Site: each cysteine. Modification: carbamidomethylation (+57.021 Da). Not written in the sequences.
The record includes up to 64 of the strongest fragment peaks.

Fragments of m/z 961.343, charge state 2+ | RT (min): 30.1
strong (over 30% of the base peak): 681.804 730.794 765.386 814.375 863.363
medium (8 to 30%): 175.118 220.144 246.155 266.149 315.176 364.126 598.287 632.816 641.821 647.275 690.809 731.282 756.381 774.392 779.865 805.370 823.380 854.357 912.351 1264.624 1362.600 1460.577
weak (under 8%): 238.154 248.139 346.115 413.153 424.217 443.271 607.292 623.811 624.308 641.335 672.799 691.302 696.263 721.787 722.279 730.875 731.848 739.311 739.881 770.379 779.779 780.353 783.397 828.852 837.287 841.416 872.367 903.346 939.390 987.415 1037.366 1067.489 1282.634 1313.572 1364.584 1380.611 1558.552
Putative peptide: S[Phospho]PVPS[Phospho]EKAES[Phospho]EKS[Phospho]AR (0.99)
Mods: phosphorylation on S1, phosphorylation on S5, phosphorylation on S10 and phosphorylation on S13; Chemical formula: C66H116N20O38P4; Calculated mass: 1920.6710 Da; Protein match: Neurofilament protein (NF220, Q25388)
Assigned peaks: 175.118 y1; 246.155 y2; 413.153 y3; 837.287 y6; 1037.366 y8; 1558.552 y12; 779.779 y12++; 364.126 b3; 315.176 y3-H3PO4; 443.271 y4-H3PO4; 739.311 y6-H3PO4; 939.390 y8-H3PO4; 1067.489 y9-H3PO4; 1460.577 y12-H3PO4; 730.794 y12-H3PO4++; 828.852 y14-H3PO4++; 266.149 b3-H3PO4; 346.115 b3-H2O; 987.415 b9-H3PO4; 912.351 prec-H3PO4++

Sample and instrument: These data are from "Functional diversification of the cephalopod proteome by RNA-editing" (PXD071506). The study covers Homo sapiens and Doryteuthis pealeii. Digestion protease: trypsin. Instrument: Orbitrap Exploris 480 (fragmentation by HCD).